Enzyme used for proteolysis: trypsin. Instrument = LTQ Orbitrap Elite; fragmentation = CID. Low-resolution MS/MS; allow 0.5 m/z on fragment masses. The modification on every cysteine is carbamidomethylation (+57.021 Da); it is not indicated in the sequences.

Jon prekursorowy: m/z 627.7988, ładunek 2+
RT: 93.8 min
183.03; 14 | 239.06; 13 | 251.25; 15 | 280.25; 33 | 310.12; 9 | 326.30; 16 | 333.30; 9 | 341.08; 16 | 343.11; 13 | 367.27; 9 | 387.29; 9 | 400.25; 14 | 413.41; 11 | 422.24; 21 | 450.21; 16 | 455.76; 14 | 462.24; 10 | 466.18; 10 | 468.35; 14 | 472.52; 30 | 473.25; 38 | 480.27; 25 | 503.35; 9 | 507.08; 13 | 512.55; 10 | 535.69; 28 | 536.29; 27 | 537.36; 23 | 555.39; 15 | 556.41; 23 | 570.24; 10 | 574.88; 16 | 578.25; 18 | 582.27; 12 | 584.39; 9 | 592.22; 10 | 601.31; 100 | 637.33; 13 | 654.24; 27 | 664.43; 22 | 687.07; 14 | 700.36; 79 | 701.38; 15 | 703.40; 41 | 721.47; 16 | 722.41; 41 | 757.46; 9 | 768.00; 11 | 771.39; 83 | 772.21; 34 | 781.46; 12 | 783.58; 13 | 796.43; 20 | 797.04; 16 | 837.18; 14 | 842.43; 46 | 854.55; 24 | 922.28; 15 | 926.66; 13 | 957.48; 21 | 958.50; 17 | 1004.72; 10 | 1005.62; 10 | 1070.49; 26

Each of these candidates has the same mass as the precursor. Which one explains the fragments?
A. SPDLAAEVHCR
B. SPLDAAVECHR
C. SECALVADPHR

B

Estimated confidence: 99%
Annotated peaks:
601.31  y4
700.36  y5
771.39  y6
842.43  y7
957.48  y8
1070.49  y9
555.39  b6
280.25  b3-H2O
466.18  b5-H2O
701.38  y5 M+1
772.21  y6 M+1